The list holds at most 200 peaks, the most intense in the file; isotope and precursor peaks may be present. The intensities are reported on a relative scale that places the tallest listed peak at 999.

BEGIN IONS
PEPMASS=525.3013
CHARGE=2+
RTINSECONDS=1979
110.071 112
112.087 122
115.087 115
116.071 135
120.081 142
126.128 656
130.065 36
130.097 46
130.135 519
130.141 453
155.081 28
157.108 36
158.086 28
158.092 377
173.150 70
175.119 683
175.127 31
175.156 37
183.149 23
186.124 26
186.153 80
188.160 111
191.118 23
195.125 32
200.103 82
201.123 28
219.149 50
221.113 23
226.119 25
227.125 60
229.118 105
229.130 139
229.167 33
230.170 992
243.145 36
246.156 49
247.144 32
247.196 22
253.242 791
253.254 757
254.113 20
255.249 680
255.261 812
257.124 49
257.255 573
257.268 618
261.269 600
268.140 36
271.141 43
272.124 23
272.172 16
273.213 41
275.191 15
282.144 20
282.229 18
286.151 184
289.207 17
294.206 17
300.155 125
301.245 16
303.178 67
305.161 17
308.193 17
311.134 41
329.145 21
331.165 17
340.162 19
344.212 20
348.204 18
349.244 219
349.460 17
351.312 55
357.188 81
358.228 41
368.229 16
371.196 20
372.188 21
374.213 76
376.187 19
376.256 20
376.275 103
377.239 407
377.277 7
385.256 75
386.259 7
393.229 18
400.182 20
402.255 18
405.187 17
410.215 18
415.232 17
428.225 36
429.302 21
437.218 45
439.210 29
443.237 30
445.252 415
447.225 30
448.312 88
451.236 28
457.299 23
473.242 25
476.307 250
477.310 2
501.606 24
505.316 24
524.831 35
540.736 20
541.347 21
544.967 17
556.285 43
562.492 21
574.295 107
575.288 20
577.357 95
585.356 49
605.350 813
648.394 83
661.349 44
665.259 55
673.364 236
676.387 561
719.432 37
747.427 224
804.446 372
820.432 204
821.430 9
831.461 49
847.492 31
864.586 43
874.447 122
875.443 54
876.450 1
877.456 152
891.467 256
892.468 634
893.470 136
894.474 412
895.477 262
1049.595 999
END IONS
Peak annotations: [(175.119, "y1+"), (246.156, "y2+"), (303.178, "y3+"), (374.213, "y4+"), (445.252, "y5+"), (574.295, "y6+"), (673.364, "y7+"), (377.239, "b1+"), (476.307, "b2+"), (605.350, "b3+"), (676.387, "b4+"), (747.427, "b5+"), (804.446, "b6+"), (157.108, "y1-H2O+"), (158.092, "y1-NH3+"), (229.130, "y2-NH3+"), (286.151, "y3-NH3+"), (357.188, "y4-NH3+"), (428.225, "y5-NH3+"), (556.285, "y6-H2O+"), (349.244, "a1+"), (448.312, "a2+"), (577.357, "a3+"), (648.394, "a4+"), (719.432, "a5+"), (1049.595, "precursor+"), (200.103, "internal-AAG"), (254.113, "internal-EAA-H2O"), (271.141, "internal-AAGA"), (272.124, "internal-EAA"), (282.144, "internal-VEA-H2O"), (300.155, "internal-VEA"), (329.145, "internal-EAAG"), (371.196, "internal-VEAA"), (112.087, "immonium R-NH3"), (120.081, "immonium F"), (230.170, "whole tag"), (126.128, "reporter"), (130.135, "reporter"), (130.141, "reporter"), (477.310, "b2+ M+1")]
Best candidate: (tmt)-FVEAAGAR - 99%
Monoisotopic mass: 1048.5868 Da
Error: +1.2 ppm
Backbone bonds with an ion: 7 of 7
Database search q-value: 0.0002
Protein match: folate gamma-glutamyl hydrolase (KIW84_056597, A0A9D4X0Z7)
Protein's organism: Pisum sativum

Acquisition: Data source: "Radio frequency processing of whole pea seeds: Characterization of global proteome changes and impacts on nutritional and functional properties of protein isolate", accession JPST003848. This one is from Lathyrus oleraceus subsp. oleraceus. Conditions of this sample: material: seed protein isolate. Enzyme: trypsin. These spectra were measured on Q Exactive.